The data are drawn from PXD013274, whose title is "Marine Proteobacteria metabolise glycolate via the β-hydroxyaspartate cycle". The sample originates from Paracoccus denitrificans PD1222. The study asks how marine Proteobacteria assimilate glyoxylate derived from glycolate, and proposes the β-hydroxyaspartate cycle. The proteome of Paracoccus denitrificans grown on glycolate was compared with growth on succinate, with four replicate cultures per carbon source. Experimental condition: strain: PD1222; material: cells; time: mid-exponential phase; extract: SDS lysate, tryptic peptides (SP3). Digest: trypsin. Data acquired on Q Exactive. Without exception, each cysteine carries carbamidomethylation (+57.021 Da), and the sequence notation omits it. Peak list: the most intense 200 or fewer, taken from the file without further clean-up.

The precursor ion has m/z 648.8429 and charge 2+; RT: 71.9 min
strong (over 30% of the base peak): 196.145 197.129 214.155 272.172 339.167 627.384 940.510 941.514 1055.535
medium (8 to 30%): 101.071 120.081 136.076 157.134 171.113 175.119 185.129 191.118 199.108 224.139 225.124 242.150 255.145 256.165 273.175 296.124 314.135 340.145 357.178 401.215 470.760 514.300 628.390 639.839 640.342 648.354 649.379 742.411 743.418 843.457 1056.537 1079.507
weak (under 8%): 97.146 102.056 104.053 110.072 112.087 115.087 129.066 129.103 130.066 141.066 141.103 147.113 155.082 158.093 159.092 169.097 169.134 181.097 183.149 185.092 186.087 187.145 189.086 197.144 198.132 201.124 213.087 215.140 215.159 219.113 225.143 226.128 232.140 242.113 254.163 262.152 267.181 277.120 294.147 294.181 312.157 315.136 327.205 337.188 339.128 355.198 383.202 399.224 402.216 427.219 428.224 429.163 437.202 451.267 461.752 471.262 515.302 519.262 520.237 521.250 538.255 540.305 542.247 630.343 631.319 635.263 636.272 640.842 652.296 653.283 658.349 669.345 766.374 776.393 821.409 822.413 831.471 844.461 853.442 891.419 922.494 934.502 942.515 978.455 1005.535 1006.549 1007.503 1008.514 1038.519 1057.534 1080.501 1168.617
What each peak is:
101.071  a1
102.056  Imm-E
112.087  Imm-R-NH3
158.093  y1-NH3
171.113  int(PT-CO)
175.119  y1
181.097  int(PT-H2O)
185.092  int(DP-CO)
199.108  int(PT)
213.087  int(DP)
214.155  a2
215.159  a2 13C
224.139  b2-H2O
225.124  b2-NH3
225.143  b2-H2O 13C
226.128  b2-NH3 13C
242.150  b2
254.163  y2-H2O
255.145  y2-NH3
272.172  y2
273.175  y2 13C
296.124  int(DPT-H2O)
314.135  int(DPT)
315.136  int(DPT) 13C
339.167  b3-H2O
357.178  b3
383.202  y3-H2O
401.215  y3
402.216  y3 13C
427.219  int(LDPT)
428.224  int(LDPT) 13C
429.163  int(DPTD)
437.202  b4-NH3
461.752  y8-H2O++
470.760  y8++
471.262  y8++ 13C
514.300  y4
515.302  y4 13C
519.262  y9-H2O++
538.255  b5-NH3
540.305  int(PTDLI)
627.384  y5
628.390  y5 13C
639.839  precursor-H2O++
640.342  precursor-H2O++ 13C
640.842  precursor-H2O++ 13C2
652.296  b6-H2O
653.283  b6-NH3
669.345  int(PTDLIE)
742.411  y6
743.418  y6 13C
843.457  y7
844.461  y7 13C
922.494  y8-H2O
940.510  y8
941.514  y8 13C
942.515  y8 13C2
1007.503  b9-H2O
1008.514  b9-H2O 13C
1038.519  y9-NH3
1055.535  y9
1056.537  y9 13C
1057.534  y9 13C2
1168.617  y10
Sequence: QLDPTDLIEPR
Posterior probability: 0.99
Other contenders: -
Elemental formula: C56H93N15O20 | Intensity explained: 69% | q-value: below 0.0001 | Source protein: Methionine--tRNA ligase (metG, A1B3P3) | Location: 162-172 | Taxon: Paracoccus denitrificans | Order taken from the database: none